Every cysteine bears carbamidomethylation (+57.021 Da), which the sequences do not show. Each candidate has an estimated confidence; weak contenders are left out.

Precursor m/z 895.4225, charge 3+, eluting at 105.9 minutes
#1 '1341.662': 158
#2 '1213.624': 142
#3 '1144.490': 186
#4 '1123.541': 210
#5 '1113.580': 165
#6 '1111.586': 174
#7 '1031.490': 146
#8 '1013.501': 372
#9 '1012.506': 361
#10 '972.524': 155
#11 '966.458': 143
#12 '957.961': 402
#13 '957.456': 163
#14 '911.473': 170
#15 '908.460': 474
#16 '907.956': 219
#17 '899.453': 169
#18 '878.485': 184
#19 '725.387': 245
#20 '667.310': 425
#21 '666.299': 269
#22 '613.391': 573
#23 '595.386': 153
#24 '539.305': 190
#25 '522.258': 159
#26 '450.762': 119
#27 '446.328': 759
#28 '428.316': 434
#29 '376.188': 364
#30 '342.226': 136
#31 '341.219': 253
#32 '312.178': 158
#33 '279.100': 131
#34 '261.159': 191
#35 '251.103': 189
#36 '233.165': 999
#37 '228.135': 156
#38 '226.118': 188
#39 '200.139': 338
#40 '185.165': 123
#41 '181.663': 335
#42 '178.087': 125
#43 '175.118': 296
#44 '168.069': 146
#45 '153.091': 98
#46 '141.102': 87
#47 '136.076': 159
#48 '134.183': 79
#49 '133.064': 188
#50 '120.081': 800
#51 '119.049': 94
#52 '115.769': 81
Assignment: FIDYDTDPAGFTETVTWWQVHR
Certainty: 99%
Modifications: none
Formula: C125H170N30O37
Theoretical neutral mass: 2683.2343 Da
Share of listed intensity explained: 40%
Backbone bonds with an ion: 11 of 21
Neutral mass: 2683.246 Da
Annotated peaks: [(175.12, "y1"), (312.18, "y2"), (539.31, "y4"), (725.39, "y5"), (911.47, "y6"), (1012.51, "y7"), (1111.59, "y8"), (1341.66, "y10"), (907.96, "y15++"), (261.16, "b2"), (376.19, "b3"), (899.45, "y15-NH3++"), (233.17, "a2"), (226.12, "int PAG"), (120.08, "Imm-F"), (136.08, "Imm-Y"), (1013.50, "y7 isotope")]

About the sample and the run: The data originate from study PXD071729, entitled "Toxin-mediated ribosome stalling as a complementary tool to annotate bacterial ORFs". Sample: Mycobacterium tuberculosis H37Rv. The peptides come from proteins digested with trypsin. The peptides were measured on Orbitrap Eclipse.